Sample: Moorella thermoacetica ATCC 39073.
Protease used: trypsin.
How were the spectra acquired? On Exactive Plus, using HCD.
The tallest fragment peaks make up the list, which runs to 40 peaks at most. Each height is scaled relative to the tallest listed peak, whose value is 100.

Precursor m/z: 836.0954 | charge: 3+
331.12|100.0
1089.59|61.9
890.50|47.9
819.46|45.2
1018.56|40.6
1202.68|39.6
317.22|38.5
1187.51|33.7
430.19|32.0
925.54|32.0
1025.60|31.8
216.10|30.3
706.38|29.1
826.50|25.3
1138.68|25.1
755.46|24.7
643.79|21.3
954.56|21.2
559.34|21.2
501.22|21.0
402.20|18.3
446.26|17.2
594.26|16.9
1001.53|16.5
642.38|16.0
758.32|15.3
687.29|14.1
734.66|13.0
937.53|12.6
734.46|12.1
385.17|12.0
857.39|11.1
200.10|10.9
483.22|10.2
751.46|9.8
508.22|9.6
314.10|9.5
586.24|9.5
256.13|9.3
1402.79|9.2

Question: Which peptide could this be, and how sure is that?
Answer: TNDVAGDGTTTATVLAQAIM[+15.9949]LEGLK [99%]

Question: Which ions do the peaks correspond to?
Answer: 200.10 int(AQ); 216.10 b2; 314.10 b3-17; 317.22 y3; 331.12 b3; 430.19 b4; 446.26 y4; 483.22 b5-18; 501.22 b5; 559.34 y5; 642.38 y6-64; 706.38 y6; 755.46 y7-64; 819.46 y7; 826.50 y8-64; 890.50 y8; 954.56 y9-64; 1001.53 y9-17; 1018.56 y9; 1025.60 y10-64; 1089.59 y10; 1138.68 y11-64; 1187.51 b13-18; 1202.68 y11; 1402.79 y13

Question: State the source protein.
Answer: Chaperonin GroEL 1 (groEL1, Q2RL13), residues 81 to 105; it is shared, with other genes numbering 1.

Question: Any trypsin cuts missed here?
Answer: None present.